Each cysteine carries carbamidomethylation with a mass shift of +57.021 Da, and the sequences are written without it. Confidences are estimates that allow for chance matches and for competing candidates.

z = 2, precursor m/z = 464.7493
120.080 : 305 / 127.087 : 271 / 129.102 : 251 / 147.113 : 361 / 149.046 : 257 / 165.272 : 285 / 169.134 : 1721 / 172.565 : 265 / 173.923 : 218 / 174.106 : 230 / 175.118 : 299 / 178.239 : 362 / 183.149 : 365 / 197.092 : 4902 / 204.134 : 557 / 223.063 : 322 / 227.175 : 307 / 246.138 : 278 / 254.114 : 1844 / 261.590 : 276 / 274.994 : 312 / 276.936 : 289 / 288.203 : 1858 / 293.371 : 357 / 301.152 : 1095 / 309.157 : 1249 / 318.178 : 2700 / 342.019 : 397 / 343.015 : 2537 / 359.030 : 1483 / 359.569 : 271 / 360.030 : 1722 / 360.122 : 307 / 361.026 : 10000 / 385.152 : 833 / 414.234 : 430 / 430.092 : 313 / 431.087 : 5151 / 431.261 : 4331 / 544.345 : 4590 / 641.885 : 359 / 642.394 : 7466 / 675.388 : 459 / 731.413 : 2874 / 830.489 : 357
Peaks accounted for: 147.113 -> y(1) +K, 204.134 -> y(2) +G, 318.178 -> y(3) +N, 431.261 -> y(4) +L, 544.345 -> y(5) +L, 675.388 -> y(6) +M, 197.092 -> b(2) +VN(-17.03), 254.114 -> b(3) +G, 385.152 -> b(4) +M, 129.102 -> y(1)-H2O, 301.152 -> y(3)-NH3, 414.234 -> y(4)-NH3
Interpretation: VN(-17.03)GMLLNGK, probability 75%
Measured neutral mass: 927.484 Da

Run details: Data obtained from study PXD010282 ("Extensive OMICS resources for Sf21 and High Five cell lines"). Organisms in this study: Spodoptera frugiperda and Trichoplusia ni. Sample conditions: strain: High Five; material: cells; extract: tryptic peptides, high pH reversed-phase prefractionated; method: MaxQuant Andromeda peak list, HCD FTMS. Enzymatic digestion was performed using trypsin. Where isotope peaks gave a fragment's charge, it was converted to its singly charged m/z.